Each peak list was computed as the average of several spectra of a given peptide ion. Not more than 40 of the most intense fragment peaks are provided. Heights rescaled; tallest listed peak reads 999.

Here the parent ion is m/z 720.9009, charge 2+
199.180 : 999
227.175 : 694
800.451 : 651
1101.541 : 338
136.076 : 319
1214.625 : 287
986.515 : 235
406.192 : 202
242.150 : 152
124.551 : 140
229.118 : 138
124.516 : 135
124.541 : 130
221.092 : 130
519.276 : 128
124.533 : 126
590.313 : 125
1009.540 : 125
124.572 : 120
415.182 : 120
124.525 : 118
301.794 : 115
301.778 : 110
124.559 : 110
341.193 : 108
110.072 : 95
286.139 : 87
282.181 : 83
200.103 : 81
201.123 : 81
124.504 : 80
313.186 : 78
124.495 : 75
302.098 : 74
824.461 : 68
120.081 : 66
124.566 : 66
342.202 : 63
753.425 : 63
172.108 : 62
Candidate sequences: {"LLLDGEPLALSGDK": "99%"}
Modified residues: none | Elemental formula: C64H109N15O22 | Share of listed intensity explained: 62% | Cleavages seen: 7 of 13 | From protein: Uncharacterized protein YpfG (ypfG, P76559)
Peak annotations:
199.180 : 999 = a2
227.175 : 694 = b2
800.451 : 651 = y8
1101.541 : 338 = y11
136.076 : 319 = n/a
1214.625 : 287 = y12
986.515 : 235 = y10
406.192 : 202 = y4
242.150 : 152 = n/a
124.551 : 140 = n/a
229.118 : 138 = int. LD
124.516 : 135 = n/a
124.541 : 130 = n/a
221.092 : 130 = n/a
519.276 : 128 = y5
124.533 : 126 = n/a
590.313 : 125 = y6
1009.540 : 125 = n/a
124.572 : 120 = n/a
415.182 : 120 = int. LDGE
124.525 : 118 = n/a
301.794 : 115 = n/a
301.778 : 110 = n/a
124.559 : 110 = n/a
341.193 : 108 = n/a
110.072 : 95 = n/a
286.139 : 87 = int. LDG
282.181 : 83 = int. PLA
200.103 : 81 = n/a
201.123 : 81 = int. LS
124.504 : 80 = n/a
313.186 : 78 = n/a
124.495 : 75 = n/a
302.098 : 74 = int. DGE
824.461 : 68 = n/a
120.081 : 66 = n/a
124.566 : 66 = n/a
342.202 : 63 = int. LLD
753.425 : 63 = n/a
172.108 : 62 = n/a

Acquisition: Organism of origin: Escherichia coli. MS2 fragmentation method: HCD.